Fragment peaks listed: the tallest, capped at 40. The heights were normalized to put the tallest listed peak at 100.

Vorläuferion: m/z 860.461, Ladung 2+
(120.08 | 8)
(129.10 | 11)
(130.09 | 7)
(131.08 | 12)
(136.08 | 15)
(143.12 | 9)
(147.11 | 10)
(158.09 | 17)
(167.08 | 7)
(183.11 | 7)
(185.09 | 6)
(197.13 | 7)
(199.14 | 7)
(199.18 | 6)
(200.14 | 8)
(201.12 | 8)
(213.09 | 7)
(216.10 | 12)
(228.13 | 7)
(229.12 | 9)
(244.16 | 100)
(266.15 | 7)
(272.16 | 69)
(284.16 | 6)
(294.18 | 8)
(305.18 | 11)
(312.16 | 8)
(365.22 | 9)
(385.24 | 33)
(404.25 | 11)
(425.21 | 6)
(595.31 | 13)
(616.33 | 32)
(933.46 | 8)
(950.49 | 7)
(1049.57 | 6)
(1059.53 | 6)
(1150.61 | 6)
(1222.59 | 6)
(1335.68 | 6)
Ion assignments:
- a2+, 244.16
- b2+, 272.16
- b3+, 385.24
- y6+, 616.33
- imm(Y), 136.08
- a1+, 131.08
- int(TN), 216.10
- y1-H2O+, 129.10
- y4+, 404.25
- y3+, 305.18
- y1+, 147.11
- int(PDV), 312.16
- y2-H2O+, 200.14
- y2-NH3+, 201.12
- int(NL), 228.13
- int(PD), 213.09
- y1-NH3+, 130.09
- y12+, 1335.68
- y11+, 1222.59
- y10+, 1059.53
- int(PD-CO), 185.09
Hits: {"(+57.02)-TIILYDTNLPDVSAK": "70%"}
Observed mass: 1718.907 Da

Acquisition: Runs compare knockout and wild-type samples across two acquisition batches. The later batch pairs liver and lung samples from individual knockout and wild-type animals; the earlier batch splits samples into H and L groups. The proteins were cleaved with trypsin. The spectra were recorded with HCD fragmentation.